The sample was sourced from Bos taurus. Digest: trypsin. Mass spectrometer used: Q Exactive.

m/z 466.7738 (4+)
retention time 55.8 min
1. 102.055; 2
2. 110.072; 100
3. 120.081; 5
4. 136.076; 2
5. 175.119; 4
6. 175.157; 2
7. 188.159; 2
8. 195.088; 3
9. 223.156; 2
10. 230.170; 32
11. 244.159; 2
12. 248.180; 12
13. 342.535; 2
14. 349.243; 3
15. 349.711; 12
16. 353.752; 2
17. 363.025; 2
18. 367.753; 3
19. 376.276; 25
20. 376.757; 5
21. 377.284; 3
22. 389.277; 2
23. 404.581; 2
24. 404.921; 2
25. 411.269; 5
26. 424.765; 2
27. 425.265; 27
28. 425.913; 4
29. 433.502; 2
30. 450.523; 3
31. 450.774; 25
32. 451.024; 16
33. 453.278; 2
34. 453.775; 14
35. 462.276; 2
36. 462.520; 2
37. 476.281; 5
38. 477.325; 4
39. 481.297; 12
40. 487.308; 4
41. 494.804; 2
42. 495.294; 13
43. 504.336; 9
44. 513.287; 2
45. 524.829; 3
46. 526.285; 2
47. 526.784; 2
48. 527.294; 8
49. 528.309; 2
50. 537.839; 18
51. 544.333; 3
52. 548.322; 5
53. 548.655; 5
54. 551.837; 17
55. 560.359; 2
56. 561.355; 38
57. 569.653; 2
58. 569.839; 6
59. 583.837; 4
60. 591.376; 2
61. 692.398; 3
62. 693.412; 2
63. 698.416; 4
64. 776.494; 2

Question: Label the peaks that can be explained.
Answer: 376.276 -> y1 +K(tmt), 504.336 -> y2 +Q, 561.355 -> y3 +G, 698.416 -> y4 +H, 349.711 -> y4^2, 367.753 -> b2^2 +(tmt)-FK(tmt), 425.265 -> b3^2 +N(deam), 453.775 -> b4^2 +G, 527.294 -> b5^2 +M(ox), 583.837 -> b6^2 +L, 487.308 -> y2-NH3, 244.159 -> y2-NH3^2, 544.333 -> y3-NH3, 349.243 -> a1, 450.774 -> parent-CH4SO^4, 462.276 -> parent-H2O^4, 462.520 -> parent-NH3^4, 195.088 -> internal HG, 110.072 -> imm H, 120.081 -> imm F, 230.170 -> tag ion, 451.024 -> parent-CH4SO^4 isotope

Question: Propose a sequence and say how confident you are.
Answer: (tmt)-FK(tmt)N(deam)GM(ox)LHGQK(tmt), 98%

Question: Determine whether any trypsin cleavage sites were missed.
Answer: No cut occurred after K2, so the count is 1.

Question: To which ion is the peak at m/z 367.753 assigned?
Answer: m/z 367.753 is assigned as b2^2, that is, the first 2 residues (FK), charge 2+.

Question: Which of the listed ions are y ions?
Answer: y1, y2, y3 and y4.